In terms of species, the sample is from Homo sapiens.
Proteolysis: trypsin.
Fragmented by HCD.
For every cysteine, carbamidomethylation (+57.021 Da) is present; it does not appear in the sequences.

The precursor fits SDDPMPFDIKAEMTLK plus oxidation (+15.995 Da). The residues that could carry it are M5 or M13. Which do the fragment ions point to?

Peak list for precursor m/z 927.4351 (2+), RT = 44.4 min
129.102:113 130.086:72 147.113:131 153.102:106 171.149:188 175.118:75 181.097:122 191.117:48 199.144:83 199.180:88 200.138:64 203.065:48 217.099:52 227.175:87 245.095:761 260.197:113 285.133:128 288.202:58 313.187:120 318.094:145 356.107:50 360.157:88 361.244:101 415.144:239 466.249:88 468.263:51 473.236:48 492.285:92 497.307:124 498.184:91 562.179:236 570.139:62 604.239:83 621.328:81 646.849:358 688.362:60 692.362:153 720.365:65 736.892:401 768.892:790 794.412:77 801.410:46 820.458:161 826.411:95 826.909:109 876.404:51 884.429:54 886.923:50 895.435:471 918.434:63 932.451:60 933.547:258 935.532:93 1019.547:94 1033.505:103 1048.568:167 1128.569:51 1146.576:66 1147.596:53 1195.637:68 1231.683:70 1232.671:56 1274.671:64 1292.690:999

M5 bears the modification, and the peptide is SDDPM(ox)PFDIKAEMTLK. Looking at y11++ at 646.849, y8 at 933.547 and y11 at 1292.690, the match is with M5, not with M13.

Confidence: confident
Assignments: {"y1-H2O": 129.102, "y1-NH3": 130.086, "y1": 147.113, "int. KA": 200.138, "b2": 203.065, "int. PM(ox)-CO": 217.099, "int. PM(ox)": 245.095, "y2": 260.197, "b3": 318.094, "int. PFD": 360.157, "y3": 361.244, "b4": 415.144, "int. PFDI": 473.236, "y4": 492.285, "b5-CH4SO": 498.184, "b5": 562.179, "int. PM(ox)PFD": 604.239, "y5": 621.328, "y11++": 646.849, "y12-CH4SO++": 688.362, "y6": 692.362, "y12++": 720.365, "y13-CH4SO++": 736.892, "y13++": 768.892, "y7": 820.458, "y14++": 826.411, "y14++ iso1": 826.909, "precursor-CH4SO++": 895.435, "precursor-H2O++": 918.434, "y8": 933.547, "y9": 1048.568, "y10": 1195.637, "y11-H2O": 1274.671, "y11": 1292.690}